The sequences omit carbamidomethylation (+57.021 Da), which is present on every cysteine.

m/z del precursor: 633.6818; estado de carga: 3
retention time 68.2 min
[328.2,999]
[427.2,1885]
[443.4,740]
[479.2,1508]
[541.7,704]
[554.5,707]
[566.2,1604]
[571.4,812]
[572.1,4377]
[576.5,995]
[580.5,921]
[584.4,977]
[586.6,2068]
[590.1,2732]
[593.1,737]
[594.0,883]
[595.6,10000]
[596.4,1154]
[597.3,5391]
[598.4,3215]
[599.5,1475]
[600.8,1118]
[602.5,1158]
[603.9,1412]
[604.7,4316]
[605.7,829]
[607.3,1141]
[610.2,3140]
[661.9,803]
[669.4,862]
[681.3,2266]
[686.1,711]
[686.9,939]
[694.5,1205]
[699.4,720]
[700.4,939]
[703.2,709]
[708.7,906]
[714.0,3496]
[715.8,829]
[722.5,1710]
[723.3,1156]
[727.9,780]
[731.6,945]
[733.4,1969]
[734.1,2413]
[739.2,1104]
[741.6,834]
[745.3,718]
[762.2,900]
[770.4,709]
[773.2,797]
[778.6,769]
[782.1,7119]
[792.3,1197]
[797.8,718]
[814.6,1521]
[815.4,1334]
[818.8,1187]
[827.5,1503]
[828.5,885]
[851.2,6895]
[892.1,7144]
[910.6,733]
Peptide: DLARWATEQVKRQARA
Estimated confidence: very high
Alternative assignments: none
Mods: none | Molecular formula: C81H135N29O24 | Calculated monoisotopic mass: 1898.0235 Da | Precursor mass error: +0.0 ppm | Intensity explained: 14% | Bonds covered: 5 of 15 | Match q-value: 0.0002 | Protein match: Importin subunit beta-1 (kap95, O13864) | Position in protein: 848-863 | Protein's organism: Schizosaccharomyces pombe | Observed mass: 1898.024 Da
Identified fragments:
427.2  y4-H2O
479.2  y8²⁺
594.0  y10²⁺
595.6  y15³⁺
722.5  y12²⁺
727.9  b12²⁺

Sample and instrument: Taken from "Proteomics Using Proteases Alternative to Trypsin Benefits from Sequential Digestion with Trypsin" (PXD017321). This one is from Schizosaccharomyces pombe OY26. The study compares proteases alternative to trypsin (elastase, AspN, GluC, chymotrypsin, proteinase K), alone or in sequential digestion with trypsin, for protein identification and sequence coverage in fission yeast whole cell lysates. The runs deposited here are replicate digests of one lysate with AspN or GluC. The sample: strain: oy26; material: whole cell lysate; extract: in-gel digest with AspN. Enzymatic digestion was performed using Asp-N. MS/MS on LTQ Orbitrap Elite, fragmentation by CID. Fragment tolerance: 0.5 m/z.